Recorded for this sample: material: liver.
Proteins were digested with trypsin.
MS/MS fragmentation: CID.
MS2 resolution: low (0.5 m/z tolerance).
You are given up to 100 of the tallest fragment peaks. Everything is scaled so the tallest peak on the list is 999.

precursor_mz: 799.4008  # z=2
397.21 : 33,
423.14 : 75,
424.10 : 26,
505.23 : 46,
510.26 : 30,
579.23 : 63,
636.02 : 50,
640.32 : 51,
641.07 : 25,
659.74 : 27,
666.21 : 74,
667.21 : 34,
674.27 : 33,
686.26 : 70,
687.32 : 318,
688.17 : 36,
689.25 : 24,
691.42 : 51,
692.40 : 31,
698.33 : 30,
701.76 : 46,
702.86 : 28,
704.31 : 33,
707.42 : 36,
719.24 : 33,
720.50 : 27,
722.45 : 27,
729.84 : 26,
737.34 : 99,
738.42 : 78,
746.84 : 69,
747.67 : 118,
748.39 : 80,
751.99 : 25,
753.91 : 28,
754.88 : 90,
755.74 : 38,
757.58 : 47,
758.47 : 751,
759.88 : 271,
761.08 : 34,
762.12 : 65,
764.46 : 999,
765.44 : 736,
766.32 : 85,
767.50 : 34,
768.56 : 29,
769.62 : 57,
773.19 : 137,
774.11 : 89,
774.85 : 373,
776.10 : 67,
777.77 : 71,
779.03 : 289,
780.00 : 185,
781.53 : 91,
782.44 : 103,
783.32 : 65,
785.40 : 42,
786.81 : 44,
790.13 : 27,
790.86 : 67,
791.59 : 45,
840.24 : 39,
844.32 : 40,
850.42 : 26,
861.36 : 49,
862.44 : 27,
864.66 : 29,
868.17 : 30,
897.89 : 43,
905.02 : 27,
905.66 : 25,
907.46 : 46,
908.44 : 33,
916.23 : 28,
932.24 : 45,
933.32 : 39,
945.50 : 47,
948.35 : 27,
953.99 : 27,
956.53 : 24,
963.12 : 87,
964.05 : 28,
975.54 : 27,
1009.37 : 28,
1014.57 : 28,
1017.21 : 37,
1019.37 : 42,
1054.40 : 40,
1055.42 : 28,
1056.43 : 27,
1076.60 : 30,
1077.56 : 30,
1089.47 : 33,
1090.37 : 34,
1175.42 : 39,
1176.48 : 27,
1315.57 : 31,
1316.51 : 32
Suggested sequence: (+57.02)-ANATEFGLASGVFTR
Probability: 35%
Also possible: another sequence or form 65%
Annotation:
423.14 → y3
579.23 → y5
666.21 → y6
737.34 → y7
850.42 → y8
907.46 → y9
748.39 → b7
861.36 → b8
1019.37 → b10
1175.42 → b12
505.23 → y4-NH3
397.21 → b4-H2O
674.27 → b6-NH3
844.32 → b8-NH3
424.10 → y3 isotope
667.21 → y6 isotope
862.44 → b8 isotope
908.44 → y9 isotope
1176.48 → b12 isotope